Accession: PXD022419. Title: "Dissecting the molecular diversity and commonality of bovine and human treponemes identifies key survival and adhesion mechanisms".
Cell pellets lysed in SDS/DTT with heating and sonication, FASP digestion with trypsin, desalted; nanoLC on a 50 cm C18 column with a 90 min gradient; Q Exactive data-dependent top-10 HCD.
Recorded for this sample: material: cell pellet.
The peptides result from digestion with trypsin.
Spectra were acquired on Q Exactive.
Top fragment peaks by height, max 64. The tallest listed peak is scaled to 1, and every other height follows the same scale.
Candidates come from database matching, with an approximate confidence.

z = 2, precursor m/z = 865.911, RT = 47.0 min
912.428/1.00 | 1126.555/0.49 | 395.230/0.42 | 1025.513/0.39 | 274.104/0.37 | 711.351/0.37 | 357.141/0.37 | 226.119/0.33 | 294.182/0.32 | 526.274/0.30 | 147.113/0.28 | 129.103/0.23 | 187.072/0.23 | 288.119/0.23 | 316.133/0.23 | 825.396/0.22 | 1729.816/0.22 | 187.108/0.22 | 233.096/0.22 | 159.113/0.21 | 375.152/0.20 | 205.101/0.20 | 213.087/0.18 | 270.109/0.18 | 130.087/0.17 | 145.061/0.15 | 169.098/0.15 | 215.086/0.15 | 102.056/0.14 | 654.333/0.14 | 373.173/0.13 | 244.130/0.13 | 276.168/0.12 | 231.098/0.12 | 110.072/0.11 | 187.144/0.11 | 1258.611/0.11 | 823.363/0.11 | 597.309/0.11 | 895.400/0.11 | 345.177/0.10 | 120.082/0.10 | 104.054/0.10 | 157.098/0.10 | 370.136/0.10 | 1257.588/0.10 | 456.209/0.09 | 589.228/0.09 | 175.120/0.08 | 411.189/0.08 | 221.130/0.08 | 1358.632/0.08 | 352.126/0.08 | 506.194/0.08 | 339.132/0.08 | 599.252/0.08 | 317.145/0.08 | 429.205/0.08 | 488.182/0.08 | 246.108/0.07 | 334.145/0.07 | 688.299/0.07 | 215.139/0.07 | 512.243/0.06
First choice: VSGETMTISNGGAMTFK, 99%
Mods: none
Calculated mass: 1729.8015 Da
Bonds covered: 15 of 16
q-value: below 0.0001
From protein: Lipoprotein (HMPREF9195_01456, A0AA87NM63)
Ion assignments:
102.056  imm(E)
104.054  imm(M)
120.082  imm(F)
129.103  y1-H2O
130.087  y1-NH3
145.061  int. SG
147.113  y1
159.113  a2
169.098  b2-H2O
187.072  int. GE
187.108  b2
187.144  int. TI-CO
205.101  int. TM-CO
213.087  int. ET-H2O
215.086  int. TM-H2O
215.139  int. TI
226.119  b3-H2O
231.098  int. ET
233.096  int. TM
244.130  b3
270.109  int. GET-H2O
274.104  int. SGE
288.119  int. GET
294.182  y2
316.133  int. TMT-H2O
334.145  int. TMT
345.177  a4
373.173  b4
375.152  int. SGET
395.230  y3
456.209  b5-H2O
526.274  y4
597.309  y5
654.333  y6
688.299  b7-H2O
711.351  y7
825.396  y8
895.400  y9-NH3
912.428  y9
1025.513  y10
1126.555  y11
1257.588  y12
1358.632  y13